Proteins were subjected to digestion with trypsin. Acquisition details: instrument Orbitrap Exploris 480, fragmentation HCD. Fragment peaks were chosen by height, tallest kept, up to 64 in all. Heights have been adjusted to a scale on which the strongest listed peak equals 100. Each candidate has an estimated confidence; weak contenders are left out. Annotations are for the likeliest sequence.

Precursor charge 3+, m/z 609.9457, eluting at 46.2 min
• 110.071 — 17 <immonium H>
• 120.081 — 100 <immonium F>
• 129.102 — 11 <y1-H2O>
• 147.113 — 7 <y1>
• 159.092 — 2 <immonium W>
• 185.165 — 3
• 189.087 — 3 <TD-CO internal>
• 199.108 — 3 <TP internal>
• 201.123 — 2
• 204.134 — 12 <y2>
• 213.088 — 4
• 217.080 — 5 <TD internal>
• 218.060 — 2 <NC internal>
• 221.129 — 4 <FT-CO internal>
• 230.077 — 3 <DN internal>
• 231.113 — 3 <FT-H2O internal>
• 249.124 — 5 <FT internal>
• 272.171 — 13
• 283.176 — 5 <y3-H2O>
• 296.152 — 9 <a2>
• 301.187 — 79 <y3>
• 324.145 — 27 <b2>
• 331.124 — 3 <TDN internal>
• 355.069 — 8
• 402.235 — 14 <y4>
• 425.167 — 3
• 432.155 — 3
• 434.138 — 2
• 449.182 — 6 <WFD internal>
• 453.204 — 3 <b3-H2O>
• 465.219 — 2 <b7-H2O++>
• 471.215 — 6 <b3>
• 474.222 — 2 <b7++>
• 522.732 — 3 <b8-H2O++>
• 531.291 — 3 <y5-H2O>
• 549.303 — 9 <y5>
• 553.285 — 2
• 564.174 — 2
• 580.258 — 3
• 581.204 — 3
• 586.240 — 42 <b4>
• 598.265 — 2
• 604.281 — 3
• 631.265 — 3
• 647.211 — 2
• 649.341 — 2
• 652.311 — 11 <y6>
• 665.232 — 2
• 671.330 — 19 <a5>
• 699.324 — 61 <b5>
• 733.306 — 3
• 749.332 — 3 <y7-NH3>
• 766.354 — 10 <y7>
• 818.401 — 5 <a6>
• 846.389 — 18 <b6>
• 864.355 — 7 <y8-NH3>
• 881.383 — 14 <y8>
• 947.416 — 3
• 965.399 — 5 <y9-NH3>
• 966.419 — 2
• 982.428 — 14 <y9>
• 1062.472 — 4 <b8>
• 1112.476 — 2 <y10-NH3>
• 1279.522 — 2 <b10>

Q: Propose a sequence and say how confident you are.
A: HWFDIFTDNCFTPGK, confident, 99%

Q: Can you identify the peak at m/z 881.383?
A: The peak at m/z 881.383 comes from y8, that is, the last 8 residues (DNCFTPGK), charge 1+.